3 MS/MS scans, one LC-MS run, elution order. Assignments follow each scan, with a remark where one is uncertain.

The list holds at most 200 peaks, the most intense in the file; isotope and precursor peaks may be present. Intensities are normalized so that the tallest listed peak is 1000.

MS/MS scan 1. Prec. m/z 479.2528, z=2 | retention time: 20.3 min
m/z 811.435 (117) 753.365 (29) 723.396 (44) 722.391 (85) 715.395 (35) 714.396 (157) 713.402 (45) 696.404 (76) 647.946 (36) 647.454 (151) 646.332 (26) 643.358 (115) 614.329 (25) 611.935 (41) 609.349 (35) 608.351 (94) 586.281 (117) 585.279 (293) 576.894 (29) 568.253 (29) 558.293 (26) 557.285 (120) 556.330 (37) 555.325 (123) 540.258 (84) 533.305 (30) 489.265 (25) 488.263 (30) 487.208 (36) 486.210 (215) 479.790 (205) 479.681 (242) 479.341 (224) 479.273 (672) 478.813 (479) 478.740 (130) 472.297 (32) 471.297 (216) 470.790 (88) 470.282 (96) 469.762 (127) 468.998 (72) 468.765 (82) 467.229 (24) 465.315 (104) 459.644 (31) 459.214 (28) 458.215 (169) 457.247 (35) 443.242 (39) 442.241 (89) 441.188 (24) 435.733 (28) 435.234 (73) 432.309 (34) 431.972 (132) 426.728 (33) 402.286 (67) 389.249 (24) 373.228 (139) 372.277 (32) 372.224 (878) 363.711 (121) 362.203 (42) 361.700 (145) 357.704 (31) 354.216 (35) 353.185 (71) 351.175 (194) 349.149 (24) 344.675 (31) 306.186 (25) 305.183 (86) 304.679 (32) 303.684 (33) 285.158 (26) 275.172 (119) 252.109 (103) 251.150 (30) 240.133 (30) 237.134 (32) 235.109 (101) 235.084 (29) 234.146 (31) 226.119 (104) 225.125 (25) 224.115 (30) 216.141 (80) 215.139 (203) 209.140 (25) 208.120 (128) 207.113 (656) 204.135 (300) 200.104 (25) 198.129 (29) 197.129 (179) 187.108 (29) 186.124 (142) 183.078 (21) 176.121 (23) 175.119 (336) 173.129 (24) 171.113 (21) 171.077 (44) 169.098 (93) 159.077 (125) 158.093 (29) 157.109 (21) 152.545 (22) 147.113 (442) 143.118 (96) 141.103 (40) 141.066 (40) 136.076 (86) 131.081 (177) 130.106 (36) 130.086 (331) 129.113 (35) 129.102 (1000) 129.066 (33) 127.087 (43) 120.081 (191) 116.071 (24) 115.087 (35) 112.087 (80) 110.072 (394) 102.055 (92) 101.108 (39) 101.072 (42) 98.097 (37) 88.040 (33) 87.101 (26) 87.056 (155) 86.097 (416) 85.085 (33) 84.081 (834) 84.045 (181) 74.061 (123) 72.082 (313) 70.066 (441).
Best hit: SFNHVPAGK with an M+1 precursor - secure, 99%
Theoretical neutral mass: 955.4876 Da; Intensity explained: 57%; Bonds covered: 8 of 8; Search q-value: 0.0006
Peaks accounted for: y1-H2O (129.102), y4 (372.224), imm. K-NH3 (84.081), a2 (207.113), y1 (147.113), imm. P (70.066), imm. H (110.072), y1-NH3 (130.086), imm. V (72.082), y2 (204.135), b5 (585.279), y5 (471.297), b4 (486.210), int. NHV (351.175), imm. F (120.081), int. VP (197.129), a4 (458.215), imm. N (87.056), y7^2 (361.700), y2-H2O (186.124), y4 13C (373.228), a5 (557.285), y3 (275.172), b5 13C (586.281), int. PAG (226.119), int. NH (252.109), b2 (235.109), y6 (608.351), int. PA (169.098), y6^2 13C (305.183), y7 (722.391), y8^2 (435.234), y7-NH3^2 (353.185), y7 13C (723.396), int. AG-CO (101.072), y7^2 13C (362.203), int. PA-CO (141.103), imm. K (101.108), y1-H2O 13C (130.106), b4 13C (487.208), y4-H2O (354.216), imm. K-NH3 13C (85.085), y8-NH3^2 (426.728), int. AG (129.066), int. HV (237.134), y6^2 (304.679), y5 13C (472.297), int. NH-CO (224.115), y2-NH3 (187.108), b5-NH3 (568.253), b7 (753.365), a4 13C (459.214), y8^2 13C (435.733), a5 13C (558.293), int. HV-CO (209.140), b3 (349.149)

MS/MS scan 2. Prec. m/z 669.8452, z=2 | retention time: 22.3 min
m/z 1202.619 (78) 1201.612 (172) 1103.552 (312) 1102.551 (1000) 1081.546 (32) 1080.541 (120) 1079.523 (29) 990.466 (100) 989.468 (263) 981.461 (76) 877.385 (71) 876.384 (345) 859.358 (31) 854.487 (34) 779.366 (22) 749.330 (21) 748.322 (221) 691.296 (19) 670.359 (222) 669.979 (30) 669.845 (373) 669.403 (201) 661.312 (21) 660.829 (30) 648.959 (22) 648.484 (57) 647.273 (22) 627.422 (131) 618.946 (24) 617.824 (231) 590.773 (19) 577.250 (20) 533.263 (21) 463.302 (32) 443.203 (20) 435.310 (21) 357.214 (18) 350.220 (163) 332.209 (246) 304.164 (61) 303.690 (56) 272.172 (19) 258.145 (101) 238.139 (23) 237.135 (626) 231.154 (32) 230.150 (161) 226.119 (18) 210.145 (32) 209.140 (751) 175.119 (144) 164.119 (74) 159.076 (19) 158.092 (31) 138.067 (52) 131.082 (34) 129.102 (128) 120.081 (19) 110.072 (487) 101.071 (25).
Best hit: HVLIQGNTD[Carbamidomethyl]ER - favoured, 70%
Peaks accounted for: y9 (1102.551), a2 (209.140), b2 (237.135), imm. H (110.072), p^2 (669.845), y7 (876.384), y9 13C (1103.552), y8 (989.468), b3-H2O (332.209), y6 (748.322), y10 (1201.612), b3 (350.220), y1 (175.119), y8 13C (990.466), y10 13C (1202.619), y7 13C (877.385), y2 (304.164), b4 (463.302), a2 13C (210.145), y7-NH3 (859.358), y1-NH3 (158.092), p-H2O^2 (660.829), imm. Q (101.071), b2 13C (238.139), y6 13C (749.330), a4 (435.310), y4 (577.250), y5 (691.296)

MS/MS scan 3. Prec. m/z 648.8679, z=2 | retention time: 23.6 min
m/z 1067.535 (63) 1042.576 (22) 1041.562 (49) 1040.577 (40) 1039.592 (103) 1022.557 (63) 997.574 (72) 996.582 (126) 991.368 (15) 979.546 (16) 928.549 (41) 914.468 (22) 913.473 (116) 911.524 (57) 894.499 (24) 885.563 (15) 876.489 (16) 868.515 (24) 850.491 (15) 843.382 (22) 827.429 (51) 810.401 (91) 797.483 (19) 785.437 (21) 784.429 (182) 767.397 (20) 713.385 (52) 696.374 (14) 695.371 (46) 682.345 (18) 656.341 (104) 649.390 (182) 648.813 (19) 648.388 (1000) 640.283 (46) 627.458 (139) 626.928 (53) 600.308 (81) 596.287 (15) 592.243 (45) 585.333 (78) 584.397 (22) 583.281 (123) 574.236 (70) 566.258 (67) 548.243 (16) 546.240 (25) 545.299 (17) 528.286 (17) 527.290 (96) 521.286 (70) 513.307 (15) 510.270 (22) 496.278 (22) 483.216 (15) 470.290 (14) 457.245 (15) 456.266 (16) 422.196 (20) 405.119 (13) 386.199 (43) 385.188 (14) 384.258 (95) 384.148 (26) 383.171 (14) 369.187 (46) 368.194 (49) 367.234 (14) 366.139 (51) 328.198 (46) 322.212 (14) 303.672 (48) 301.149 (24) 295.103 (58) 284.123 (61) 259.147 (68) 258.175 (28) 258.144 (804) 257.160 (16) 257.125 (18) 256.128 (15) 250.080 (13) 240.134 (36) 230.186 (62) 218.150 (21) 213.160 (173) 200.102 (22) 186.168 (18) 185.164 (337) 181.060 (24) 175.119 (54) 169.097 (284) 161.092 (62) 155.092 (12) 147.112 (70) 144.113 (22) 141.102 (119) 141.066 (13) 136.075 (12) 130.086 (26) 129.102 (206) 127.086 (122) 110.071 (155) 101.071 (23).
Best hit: LVK[Carbamyl]EAQKAQPAA - favoured, 80%; [Carbamyl]-LVKEAQKAQPAA - outside chance, 5%
Localization is not certain.
Peaks accounted for (first sequence): y3 (258.144), a2 (185.164), int. PA (169.097), y8 (784.429), b2 (213.160), int. PA-CO (141.102), y9 (913.473), b9 (1039.592), b3 (384.258), y6 (585.333), y3 13C (259.147), y10-NH3 (1067.535), b9-NH3 (1022.557), y2 (161.092), b8 (911.524), y7 (713.385), y4-H2O (368.194), b6-NH3 (695.371), int. AQK (328.198), y4 (386.199), y3-H2O (240.134), int. K[Carbamyl]E (301.149), b8-NH3 (894.499), imm. Q (101.071), int. AQ (200.102), b4-NH3 (496.278), y8 13C (785.437), y8-NH3 (767.397), a2 13C (186.168), int. QK (257.160), b8^2 (456.266), b4 (513.307), y5 (457.245), b6-NH3 13C (696.374), b3-NH3 (367.234)

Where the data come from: This one is from Burkholderia sp. H5.7(2011). Experimental condition: strain: SRS-46; genome: SAMN08567954; material: cells; treatment: uranyl nitrate; dose: 1000 µM uranium; time: 1 day; medium: 4 M medium with 0.04% yeast extract. Protein cleavage by trypsin. These spectra were measured on Q Exactive.